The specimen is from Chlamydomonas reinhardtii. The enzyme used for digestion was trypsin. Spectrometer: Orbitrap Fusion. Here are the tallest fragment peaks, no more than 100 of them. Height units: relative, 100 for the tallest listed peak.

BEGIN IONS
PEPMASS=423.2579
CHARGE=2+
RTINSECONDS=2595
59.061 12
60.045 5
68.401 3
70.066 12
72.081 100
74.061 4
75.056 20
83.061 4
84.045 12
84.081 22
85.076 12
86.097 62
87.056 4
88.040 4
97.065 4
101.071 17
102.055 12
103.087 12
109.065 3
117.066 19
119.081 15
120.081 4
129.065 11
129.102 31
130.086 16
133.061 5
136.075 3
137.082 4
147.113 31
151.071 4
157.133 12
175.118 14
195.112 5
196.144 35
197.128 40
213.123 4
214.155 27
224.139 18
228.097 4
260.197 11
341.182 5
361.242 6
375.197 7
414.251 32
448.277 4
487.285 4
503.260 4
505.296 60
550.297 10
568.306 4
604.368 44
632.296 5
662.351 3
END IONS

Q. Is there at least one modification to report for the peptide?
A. No, none to report.

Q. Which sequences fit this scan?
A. QIVGSTLK
Confidence: 0.99

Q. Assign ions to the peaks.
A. 72.081 [imm. V]; 86.097 [imm. L/I]; 505.296 [y5]; 604.368 [y6]; 414.251 [parent-18^2]; 129.102 [y1-18]; 147.113 [y1]; 214.155 [a2]; 84.081 [imm. K-17]; 224.139 [b2-18]; 101.071 [a1]; 130.086 [y1-17]; 84.045 [imm. Q-17]; 260.197 [y2]; 361.242 [y3]; 60.045 [imm. S]; 448.277 [y4]; 74.061 [imm. T]; 487.285 [y5-18]; 568.306 [b6-18]

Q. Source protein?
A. 1-(5-phosphoribosyl)-5-[(5-phosphoribosylamino)methylideneamino] imidazole-4-carboxamide isomerase HISN3, chloroplastic (CHLRE_12g495300v5, A8JDM6), residues 48 to 55.